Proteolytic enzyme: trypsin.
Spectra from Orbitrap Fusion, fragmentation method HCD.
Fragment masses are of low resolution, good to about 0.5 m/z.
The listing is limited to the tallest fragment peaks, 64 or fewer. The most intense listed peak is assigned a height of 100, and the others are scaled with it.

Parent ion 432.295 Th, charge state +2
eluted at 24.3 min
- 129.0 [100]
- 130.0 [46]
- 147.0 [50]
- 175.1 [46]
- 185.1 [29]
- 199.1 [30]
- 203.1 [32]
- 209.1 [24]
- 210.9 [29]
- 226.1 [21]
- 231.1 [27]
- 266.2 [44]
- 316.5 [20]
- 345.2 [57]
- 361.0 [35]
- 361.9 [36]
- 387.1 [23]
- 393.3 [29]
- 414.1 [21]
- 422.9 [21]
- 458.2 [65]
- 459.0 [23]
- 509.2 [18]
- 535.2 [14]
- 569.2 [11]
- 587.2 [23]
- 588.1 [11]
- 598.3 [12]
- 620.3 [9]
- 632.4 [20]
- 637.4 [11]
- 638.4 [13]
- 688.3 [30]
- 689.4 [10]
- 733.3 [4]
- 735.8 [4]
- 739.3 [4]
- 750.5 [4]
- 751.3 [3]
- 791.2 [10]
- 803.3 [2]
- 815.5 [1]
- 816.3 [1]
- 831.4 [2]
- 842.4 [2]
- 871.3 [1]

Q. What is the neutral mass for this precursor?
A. 862.575 Da, i.e. (m/z − 1.00728) × 2.

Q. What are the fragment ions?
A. [(147.0, "y1 +K"), (598.3, "y5"), (266.2, "b2 +KH"), (620.3, "b5 +LLK"), (129.0, "y1-H2O"), (226.1, "y2-H2O")]

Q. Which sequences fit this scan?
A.
- KHLLKPK, probable, 85%
- none of these, outside chance, 15%

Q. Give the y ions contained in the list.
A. y1 and y5.

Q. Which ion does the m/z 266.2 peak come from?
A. Identity of m/z 266.2: b2 - the first 2 residues (KH), charge 1+.

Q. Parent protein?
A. G-protein coupled receptors family 3 profile domain-containing protein (XELAEV_18040279mg, A0A974H964), residues 839 to 845 (shared; other genes: 4).